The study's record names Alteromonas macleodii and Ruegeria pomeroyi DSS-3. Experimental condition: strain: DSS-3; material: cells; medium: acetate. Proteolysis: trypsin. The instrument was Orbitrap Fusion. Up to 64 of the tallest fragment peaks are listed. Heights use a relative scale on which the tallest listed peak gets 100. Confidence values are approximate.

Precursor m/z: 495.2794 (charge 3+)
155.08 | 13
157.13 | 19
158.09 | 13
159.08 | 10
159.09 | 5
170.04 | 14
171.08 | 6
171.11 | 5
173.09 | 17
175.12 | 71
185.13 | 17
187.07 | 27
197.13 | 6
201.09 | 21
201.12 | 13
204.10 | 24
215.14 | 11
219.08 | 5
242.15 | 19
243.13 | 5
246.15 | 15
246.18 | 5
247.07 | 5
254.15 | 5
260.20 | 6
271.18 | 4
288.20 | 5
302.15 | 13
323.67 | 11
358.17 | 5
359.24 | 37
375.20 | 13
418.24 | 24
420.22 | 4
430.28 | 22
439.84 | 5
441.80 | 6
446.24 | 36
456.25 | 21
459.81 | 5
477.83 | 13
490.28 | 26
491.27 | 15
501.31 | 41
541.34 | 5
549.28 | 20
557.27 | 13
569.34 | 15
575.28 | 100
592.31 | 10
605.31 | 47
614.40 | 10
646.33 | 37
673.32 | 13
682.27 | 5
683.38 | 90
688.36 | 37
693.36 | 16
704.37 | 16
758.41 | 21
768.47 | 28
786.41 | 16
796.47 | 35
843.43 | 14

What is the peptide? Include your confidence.
- DRLALNIIEAAER (prob. 99%)

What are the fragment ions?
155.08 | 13 [?]
157.13 | 19 [?]
158.09 | 13 [y1-NH3]
159.08 | 10 [?]
159.09 | 5 [?]
170.04 | 14 [?]
171.08 | 6 [?]
171.11 | 5 [?]
173.09 | 17 [?]
175.12 | 71 [y1]
185.13 | 17 [?]
187.07 | 27 [?]
197.13 | 6 [?]
201.09 | 21 [?]
201.12 | 13 [?]
204.10 | 24 [?]
215.14 | 11 [?]
219.08 | 5 [?]
242.15 | 19 [?]
243.13 | 5 [?]
246.15 | 15 [?]
246.18 | 5 [?]
247.07 | 5 [?]
254.15 | 5 [?]
260.20 | 6 [?]
271.18 | 4 [?]
288.20 | 5 [?]
302.15 | 13 [?]
323.67 | 11 [?]
358.17 | 5 [y3-NH3]
359.24 | 37 [?]
375.20 | 13 [y3]
418.24 | 24 [?]
420.22 | 4 [?]
430.28 | 22 [?]
439.84 | 5 [?]
441.80 | 6 [?]
446.24 | 36 [y4]
456.25 | 21 [b4]
459.81 | 5 [?]
477.83 | 13 [?]
490.28 | 26 [?]
491.27 | 15 [?]
501.31 | 41 [?]
541.34 | 5 [a5]
549.28 | 20 [?]
557.27 | 13 [y5-H2O]
569.34 | 15 [b5]
575.28 | 100 [y5]
592.31 | 10 [?]
605.31 | 47 [?]
614.40 | 10 [?]
646.33 | 37 [?]
673.32 | 13 [?]
682.27 | 5 [?]
683.38 | 90 [b6]
688.36 | 37 [y6]
693.36 | 16 [?]
704.37 | 16 [?]
758.41 | 21 [?]
768.47 | 28 [a7]
786.41 | 16 [?]
796.47 | 35 [b7]
843.43 | 14 [?]